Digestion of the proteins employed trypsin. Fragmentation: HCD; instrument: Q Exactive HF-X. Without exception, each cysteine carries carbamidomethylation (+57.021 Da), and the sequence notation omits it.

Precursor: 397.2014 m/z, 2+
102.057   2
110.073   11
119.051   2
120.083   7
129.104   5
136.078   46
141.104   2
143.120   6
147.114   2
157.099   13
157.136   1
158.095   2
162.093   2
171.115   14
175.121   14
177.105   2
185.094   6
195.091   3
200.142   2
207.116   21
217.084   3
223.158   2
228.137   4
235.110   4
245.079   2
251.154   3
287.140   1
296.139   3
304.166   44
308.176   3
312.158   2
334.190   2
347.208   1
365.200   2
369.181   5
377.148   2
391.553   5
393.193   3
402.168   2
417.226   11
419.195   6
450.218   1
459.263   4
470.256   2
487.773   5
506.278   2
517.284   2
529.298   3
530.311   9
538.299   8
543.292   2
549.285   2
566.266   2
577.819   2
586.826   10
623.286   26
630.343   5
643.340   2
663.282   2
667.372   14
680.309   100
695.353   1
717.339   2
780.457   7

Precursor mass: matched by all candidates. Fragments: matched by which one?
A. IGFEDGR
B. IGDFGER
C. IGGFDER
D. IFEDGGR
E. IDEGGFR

Selected: C, IGGFDER. The number of matched b and y ions is 4 for A, 5 for B, 8 for C, 2 for D and 2 for E.

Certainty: 0.99
Peaks accounted for: 102.06 = imm E, 120.08 = imm F, 143.12 = a2, 158.10 = y1-NH3, 171.12 = b2, 175.12 = y1, 200.14 = a3, 217.08 = internal DE-CO, 228.14 = b3, 245.08 = internal DE, 287.14 = y2-NH3, 304.17 = y2, 377.15 = internal GGFD, 402.17 = y3-NH3, 419.20 = y3, 566.27 = y4, 623.29 = y5, 663.28 = y6-NH3, 680.31 = y6